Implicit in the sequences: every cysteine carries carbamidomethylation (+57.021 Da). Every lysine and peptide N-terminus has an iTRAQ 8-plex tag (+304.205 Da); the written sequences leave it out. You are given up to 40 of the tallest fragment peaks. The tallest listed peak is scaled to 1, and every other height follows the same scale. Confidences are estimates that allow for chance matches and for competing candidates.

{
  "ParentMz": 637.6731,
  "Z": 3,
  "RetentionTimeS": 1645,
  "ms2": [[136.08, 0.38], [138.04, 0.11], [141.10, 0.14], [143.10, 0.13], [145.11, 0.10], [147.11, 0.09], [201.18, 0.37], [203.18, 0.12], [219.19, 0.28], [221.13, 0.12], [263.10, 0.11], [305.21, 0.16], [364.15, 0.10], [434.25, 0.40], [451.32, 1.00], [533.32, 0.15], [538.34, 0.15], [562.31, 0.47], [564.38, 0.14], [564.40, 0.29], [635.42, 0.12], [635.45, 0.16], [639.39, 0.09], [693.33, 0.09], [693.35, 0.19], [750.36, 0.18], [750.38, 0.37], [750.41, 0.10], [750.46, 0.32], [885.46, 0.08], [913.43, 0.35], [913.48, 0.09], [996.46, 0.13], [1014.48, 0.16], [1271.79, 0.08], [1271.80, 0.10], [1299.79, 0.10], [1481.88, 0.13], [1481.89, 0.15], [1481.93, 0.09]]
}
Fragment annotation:
  136.08 immonium Y
  364.15 internal TFD
  434.25 b_1
  451.32 y_1
  562.31 b_2
  564.40 y_2
  635.45 y_3
  693.35 b_3
  750.38 b_4
  750.46 y_4
  913.43 b_5
  996.46 b_6-H2O
  1014.48 b_6
Sequences that fit:
- EQMGYTFDALK: very strong, 99%
PTMs: only the fixed ones; Calculated monoisotopic mass: 1910.0069 Da; Bond coverage: 10 of 10

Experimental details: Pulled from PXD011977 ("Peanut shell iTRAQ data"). Sample species: Arachis hypogaea. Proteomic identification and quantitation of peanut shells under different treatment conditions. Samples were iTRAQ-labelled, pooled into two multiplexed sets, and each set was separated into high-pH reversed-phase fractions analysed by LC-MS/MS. Sample details: run type: fraction series; material: shell; extract: high-pH reversed-phase peptide fraction; itraq channels: mixed treatment conditions. Digestion of the proteins employed trypsin. The data come from TripleTOF 5600.